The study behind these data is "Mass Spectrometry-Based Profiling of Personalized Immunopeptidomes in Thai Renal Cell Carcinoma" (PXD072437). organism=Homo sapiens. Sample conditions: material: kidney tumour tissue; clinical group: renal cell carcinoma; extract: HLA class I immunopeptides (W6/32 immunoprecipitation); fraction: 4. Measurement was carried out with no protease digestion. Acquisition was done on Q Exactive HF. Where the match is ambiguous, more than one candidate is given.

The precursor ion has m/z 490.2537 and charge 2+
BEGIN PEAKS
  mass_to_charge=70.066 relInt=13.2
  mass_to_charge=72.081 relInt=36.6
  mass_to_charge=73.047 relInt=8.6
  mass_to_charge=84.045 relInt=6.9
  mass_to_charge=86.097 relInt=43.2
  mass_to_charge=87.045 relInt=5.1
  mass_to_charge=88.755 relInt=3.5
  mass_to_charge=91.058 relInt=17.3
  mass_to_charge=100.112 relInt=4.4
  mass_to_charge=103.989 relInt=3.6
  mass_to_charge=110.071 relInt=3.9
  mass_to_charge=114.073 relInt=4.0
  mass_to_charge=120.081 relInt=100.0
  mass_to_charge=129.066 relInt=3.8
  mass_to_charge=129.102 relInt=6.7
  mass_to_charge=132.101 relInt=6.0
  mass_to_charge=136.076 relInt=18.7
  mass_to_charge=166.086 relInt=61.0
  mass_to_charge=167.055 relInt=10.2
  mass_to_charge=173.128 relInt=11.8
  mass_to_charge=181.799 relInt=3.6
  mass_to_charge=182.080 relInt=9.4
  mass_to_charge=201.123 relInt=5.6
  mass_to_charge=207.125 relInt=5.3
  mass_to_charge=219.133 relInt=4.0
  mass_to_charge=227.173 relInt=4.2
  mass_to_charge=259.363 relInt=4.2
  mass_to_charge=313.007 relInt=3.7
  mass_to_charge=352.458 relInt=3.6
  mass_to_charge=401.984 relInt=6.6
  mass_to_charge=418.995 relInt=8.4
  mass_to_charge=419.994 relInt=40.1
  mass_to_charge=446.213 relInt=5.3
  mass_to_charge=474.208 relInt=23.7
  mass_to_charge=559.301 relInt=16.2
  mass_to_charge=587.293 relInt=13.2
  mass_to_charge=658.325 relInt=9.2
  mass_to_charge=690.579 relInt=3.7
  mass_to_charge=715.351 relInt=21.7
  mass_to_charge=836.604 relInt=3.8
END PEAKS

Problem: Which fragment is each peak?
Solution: {"166.086": "y1", "474.208": "b4", "587.293": "b5", "658.325": "b6", "715.351": "b7", "84.045": "a1", "446.213": "a4", "559.301": "a5", "129.066": "int. AG", "70.066": "imm P", "72.081": "imm V", "86.097": "imm L/I", "110.071": "imm H", "120.081": "imm F"}

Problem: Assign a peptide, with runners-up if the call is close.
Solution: (pyro)-QQPHIAGVF, probable, 95%

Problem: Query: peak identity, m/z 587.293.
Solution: m/z 587.293, ion b5, the first 5 residues (QQPHI), charge 1+.

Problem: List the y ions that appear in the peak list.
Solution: y1.

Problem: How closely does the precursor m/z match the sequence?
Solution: Calculation gives m/z 490.2534, hence an error of +0.5 ppm.